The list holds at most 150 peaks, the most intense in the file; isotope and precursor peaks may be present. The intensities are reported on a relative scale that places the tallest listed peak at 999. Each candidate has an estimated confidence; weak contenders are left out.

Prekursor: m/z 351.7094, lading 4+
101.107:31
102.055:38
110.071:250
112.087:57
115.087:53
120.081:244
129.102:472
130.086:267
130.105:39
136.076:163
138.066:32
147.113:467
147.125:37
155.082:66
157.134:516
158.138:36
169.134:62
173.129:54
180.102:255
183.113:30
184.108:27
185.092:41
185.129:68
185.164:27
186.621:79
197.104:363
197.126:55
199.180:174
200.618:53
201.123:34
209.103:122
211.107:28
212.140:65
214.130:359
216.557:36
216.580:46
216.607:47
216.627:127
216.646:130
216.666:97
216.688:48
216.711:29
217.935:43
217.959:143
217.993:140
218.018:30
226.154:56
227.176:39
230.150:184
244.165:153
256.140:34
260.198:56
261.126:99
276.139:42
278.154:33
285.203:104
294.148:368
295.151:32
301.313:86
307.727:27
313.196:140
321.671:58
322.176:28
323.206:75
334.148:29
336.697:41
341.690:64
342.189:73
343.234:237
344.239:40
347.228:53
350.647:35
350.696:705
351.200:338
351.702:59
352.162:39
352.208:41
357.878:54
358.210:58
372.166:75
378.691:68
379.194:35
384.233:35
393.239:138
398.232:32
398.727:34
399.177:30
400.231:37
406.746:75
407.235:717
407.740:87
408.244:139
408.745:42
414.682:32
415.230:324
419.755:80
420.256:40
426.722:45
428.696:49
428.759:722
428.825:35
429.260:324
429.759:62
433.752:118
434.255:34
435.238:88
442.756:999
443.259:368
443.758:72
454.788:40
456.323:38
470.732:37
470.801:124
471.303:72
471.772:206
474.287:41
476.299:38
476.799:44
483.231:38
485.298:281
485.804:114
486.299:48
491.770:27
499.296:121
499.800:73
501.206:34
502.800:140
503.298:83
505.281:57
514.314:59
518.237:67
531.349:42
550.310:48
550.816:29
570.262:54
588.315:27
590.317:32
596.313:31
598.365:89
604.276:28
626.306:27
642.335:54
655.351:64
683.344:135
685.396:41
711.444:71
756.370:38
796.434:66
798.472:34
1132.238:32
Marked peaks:
442.756	b9 2+
407.235	y3
129.102	y1-H2O
147.113	y1
443.259	b9 2+ isotope
294.148	y2
197.104	b2-NH3
214.130	b2
130.086	y1-NH3
343.234	y3-CH4SO
230.150	y2-CH4SO
313.196	b3
502.800	y9 2+
470.801	y9-CH4SO 2+
499.296	b10 2+
433.752	b9-H2O 2+
285.203	a3
503.298	y9 2+ isotope
499.800	b10 2+ isotope
471.303	y9-CH4SO 2+ isotope
443.758	b9 2+ 2nd isotope
796.434	b8-NH3
341.690	b7-H2O 2+
112.087	immonium R-NH3
200.618	b4 2+
276.139	y2-H2O
474.287	y8 2+
344.239	y3-CH4SO isotope
130.105	y1-H2O isotope
400.231	b4
398.727	b8-NH3 2+
434.255	b9-H2O 2+ isotope
398.232	b8-H2O 2+
295.151	y2 isotope
101.107	immonium K
Possible peptides:
* GRVSGSRLAILM[Oxidation]K, 0.99
Modifications: oxidation on M12
Precursor mass error: +0.5 ppm
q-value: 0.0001
Organism: Mus musculus
Order not fixed by the main ion series: G1-R2, S6-A9

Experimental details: Organism: Mus musculus. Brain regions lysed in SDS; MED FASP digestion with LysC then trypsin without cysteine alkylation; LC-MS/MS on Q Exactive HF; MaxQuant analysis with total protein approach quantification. Sample details: strain: C57BL/10J; extract: SDS lysate, MED FASP LysC and trypsin digest. The enzyme used for digestion was trypsin. Fragmentation was carried out by HCD, with Q Exactive HF as the instrument.